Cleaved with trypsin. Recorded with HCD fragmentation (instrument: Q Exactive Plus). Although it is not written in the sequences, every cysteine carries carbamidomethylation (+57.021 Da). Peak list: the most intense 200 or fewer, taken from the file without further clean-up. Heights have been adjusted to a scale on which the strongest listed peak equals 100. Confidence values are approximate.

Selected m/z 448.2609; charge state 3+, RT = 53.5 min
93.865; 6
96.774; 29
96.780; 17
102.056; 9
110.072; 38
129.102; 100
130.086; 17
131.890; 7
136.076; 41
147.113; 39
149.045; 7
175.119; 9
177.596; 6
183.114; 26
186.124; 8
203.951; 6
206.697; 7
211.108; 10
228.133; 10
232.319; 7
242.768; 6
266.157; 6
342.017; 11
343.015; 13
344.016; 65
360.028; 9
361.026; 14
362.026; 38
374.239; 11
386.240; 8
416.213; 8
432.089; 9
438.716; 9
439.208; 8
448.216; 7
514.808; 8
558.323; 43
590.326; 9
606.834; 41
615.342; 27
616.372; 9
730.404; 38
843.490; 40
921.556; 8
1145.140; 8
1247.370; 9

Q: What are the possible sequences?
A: {"INSGKLNLENIK": "confident"}

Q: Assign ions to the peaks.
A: 102.056 is E immonium | 129.102 is y1-18 | 130.086 is y1-17 | 147.113 is y1 | 211.108 is b2-17 | 228.133 is b2 | 374.239 is y3 | 386.240 is int. SGKL | 514.808 is y9^2+ | 558.323 is y10^2+ | 590.326 is b11-17^2+ | 606.834 is y11-17^2+ | 615.342 is y11^2+ | 616.372 is y5 | 730.404 is y6 | 843.490 is y7